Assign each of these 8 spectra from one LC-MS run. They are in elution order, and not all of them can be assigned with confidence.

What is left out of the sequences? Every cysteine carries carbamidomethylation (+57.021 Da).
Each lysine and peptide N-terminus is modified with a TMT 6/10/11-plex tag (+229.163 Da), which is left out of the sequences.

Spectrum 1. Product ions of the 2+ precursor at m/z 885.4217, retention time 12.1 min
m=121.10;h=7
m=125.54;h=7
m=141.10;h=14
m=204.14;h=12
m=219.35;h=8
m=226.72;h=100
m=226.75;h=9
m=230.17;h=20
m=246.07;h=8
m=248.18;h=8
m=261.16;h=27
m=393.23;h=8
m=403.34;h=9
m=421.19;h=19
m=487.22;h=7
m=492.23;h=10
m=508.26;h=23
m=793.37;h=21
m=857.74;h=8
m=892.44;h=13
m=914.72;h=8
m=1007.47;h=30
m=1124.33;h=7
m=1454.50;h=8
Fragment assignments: none made
Candidate sequences: unidentified

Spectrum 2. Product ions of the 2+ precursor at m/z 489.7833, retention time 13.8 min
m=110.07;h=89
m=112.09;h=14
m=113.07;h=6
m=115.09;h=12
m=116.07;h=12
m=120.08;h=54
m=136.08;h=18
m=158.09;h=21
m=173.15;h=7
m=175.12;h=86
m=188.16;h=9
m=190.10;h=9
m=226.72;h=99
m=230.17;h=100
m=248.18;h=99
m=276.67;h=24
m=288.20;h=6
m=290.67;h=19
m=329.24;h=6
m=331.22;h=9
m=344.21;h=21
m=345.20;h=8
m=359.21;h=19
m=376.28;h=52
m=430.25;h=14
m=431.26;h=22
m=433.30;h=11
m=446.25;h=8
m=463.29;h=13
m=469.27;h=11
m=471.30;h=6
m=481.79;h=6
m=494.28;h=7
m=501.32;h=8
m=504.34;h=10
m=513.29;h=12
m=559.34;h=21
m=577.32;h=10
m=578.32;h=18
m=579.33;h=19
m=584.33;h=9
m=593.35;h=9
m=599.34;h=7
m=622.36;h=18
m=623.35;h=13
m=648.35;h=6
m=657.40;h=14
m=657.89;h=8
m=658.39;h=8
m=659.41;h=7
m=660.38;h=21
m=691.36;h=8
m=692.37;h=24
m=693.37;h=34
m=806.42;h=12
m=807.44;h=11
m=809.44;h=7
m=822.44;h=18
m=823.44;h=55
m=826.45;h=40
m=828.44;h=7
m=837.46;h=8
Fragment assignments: none made
Candidate sequences: no confident match

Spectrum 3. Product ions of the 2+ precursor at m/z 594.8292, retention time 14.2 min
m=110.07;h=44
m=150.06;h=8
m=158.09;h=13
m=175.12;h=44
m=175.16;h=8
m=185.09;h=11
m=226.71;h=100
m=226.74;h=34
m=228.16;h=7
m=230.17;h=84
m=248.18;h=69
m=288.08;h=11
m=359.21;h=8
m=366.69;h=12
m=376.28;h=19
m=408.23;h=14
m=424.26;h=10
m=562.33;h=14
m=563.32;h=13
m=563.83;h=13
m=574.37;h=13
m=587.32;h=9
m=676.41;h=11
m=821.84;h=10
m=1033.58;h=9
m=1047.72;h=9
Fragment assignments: none made
Candidate sequences: unknown

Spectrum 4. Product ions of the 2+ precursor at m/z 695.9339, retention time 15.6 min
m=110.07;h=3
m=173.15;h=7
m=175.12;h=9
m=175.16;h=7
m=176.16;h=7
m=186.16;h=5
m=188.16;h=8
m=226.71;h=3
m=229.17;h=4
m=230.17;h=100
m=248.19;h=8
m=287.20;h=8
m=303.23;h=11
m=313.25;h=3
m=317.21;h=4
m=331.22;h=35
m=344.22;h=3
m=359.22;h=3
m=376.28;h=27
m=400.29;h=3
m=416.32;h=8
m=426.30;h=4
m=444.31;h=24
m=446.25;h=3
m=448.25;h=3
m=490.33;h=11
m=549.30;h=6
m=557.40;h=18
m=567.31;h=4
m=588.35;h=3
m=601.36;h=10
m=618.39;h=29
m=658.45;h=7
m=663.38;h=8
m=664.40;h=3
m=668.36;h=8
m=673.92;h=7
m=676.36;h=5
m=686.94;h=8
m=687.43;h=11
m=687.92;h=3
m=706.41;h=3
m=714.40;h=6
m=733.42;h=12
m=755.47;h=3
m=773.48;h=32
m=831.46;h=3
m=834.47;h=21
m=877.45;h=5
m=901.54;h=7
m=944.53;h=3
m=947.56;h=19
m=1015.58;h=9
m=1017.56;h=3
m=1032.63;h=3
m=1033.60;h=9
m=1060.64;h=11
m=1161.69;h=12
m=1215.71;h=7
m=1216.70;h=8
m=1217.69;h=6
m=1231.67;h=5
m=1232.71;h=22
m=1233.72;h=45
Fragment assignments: 230.17 is cleaved tag, 303.23 is a(1), 331.22 is b(1), 376.28 is y(1), 416.32 is a(2), 426.30 is b(2)-H2O, 444.31 is b(2), 490.33 is y(2), 557.40 is b(3), 601.36 is y(3)-NH3, 618.39 is y(3), 658.45 is b(4), 733.42 is y(4), 773.48 is b(5), 834.47 is y(5), 901.54 is b(6), 947.56 is y(6), 1015.58 is b(7), 1060.64 is y(7)
Candidate sequences:
* TILTDQNK (confidence 98%)
Precursor mass error: +21.5 ppm

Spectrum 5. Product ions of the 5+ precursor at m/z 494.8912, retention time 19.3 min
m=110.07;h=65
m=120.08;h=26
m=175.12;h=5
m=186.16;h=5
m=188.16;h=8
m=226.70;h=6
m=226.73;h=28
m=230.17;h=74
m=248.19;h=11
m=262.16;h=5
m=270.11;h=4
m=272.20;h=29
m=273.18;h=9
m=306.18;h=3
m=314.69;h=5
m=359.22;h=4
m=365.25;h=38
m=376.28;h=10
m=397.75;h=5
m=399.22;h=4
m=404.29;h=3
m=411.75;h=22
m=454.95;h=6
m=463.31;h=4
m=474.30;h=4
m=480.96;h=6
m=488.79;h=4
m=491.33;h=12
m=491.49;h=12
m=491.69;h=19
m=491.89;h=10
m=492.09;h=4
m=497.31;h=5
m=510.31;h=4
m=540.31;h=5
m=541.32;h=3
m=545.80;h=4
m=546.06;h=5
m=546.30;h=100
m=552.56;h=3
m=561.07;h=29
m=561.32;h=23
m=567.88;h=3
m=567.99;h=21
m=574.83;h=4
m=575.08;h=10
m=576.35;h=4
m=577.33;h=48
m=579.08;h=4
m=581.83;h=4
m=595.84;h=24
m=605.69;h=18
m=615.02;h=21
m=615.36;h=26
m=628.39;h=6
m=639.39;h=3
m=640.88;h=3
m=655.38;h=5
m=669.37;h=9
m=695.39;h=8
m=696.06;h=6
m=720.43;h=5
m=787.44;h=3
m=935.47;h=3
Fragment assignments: none made
Candidate sequences: unknown

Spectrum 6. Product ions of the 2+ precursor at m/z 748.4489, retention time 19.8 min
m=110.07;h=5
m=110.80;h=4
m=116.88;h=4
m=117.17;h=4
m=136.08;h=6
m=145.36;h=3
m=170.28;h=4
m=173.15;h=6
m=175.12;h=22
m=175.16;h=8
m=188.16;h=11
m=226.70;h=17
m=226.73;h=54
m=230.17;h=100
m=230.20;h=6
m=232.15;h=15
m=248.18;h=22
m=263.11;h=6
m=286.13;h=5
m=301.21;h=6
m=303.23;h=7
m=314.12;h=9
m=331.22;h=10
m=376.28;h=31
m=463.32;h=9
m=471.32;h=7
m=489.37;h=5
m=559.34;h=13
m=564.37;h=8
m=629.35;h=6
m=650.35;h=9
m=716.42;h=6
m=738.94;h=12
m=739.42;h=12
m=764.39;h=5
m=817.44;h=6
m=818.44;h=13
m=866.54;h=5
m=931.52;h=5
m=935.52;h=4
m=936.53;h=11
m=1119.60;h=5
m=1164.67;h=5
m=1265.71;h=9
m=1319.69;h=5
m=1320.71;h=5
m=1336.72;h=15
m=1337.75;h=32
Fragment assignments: none made
Candidate sequences: unassigned

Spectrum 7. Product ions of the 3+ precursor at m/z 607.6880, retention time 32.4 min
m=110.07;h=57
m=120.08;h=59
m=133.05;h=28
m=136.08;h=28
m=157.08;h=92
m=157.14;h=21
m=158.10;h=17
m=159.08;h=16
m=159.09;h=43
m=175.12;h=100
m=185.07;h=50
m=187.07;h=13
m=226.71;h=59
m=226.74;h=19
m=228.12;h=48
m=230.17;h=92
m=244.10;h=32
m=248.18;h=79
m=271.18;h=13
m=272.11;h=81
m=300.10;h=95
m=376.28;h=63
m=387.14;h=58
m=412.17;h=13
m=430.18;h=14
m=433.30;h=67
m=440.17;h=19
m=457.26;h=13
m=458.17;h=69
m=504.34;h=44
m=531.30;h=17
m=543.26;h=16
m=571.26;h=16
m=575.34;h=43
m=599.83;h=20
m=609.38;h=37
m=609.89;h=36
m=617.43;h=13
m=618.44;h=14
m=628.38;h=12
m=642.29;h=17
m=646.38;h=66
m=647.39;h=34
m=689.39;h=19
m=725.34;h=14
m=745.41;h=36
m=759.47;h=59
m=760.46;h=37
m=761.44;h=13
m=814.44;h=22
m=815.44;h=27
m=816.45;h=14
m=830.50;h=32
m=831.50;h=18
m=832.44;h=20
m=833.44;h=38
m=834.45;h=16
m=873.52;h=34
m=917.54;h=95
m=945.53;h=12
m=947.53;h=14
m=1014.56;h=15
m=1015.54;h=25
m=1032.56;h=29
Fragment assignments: 133.05 is imm. C(cam), 230.17 is cleaved tag, 376.28 is y(1), 433.30 is y(2), 504.34 is y(3), 617.43 is y(4), 745.41 is b(5), 832.44 is b(6), 917.54 is a(7), 945.53 is b(7)
Candidate sequences:
* AVDTESLCVLAGK (confidence 90%)
Precursor mass error: +16.6 ppm

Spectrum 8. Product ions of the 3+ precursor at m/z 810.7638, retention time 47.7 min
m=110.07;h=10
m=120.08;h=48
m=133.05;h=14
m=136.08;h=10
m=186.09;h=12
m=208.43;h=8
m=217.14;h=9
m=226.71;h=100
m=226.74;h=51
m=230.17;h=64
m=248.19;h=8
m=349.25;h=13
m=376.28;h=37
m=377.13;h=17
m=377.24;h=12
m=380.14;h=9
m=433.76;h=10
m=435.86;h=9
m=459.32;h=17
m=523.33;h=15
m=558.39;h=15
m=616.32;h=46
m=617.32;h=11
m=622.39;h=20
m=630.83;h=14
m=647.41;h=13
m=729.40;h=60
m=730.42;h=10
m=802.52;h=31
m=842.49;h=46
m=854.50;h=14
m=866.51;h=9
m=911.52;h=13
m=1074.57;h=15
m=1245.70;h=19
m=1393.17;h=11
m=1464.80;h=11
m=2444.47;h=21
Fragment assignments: 120.08 is imm. F, 133.05 is imm. C(cam), 230.17 is cleaved tag, 376.28 is y(1), 433.76 is y(5)^2+, 459.32 is y(2)-CH4SO, 558.39 is y(3)-CH4SO, 616.32 is b(4), 622.39 is y(3), 729.40 is b(5), 730.42 is b(5) isotope, 802.52 is y(5)-CH4SO, 842.49 is b(6), 866.51 is y(5)
Candidate sequences:
* GVDDIICFSVNDPFVM[+15.9949]K (confidence 90%)
Precursor mass error: +13.1 ppm

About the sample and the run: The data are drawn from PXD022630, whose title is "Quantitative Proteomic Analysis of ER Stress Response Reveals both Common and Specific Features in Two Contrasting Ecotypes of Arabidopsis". Source species: Arabidopsis thaliana. Sample conditions: material: whole seedlings. Digested with trypsin. Mass spectrometer: Q Exactive. Fragmentation method: HCD.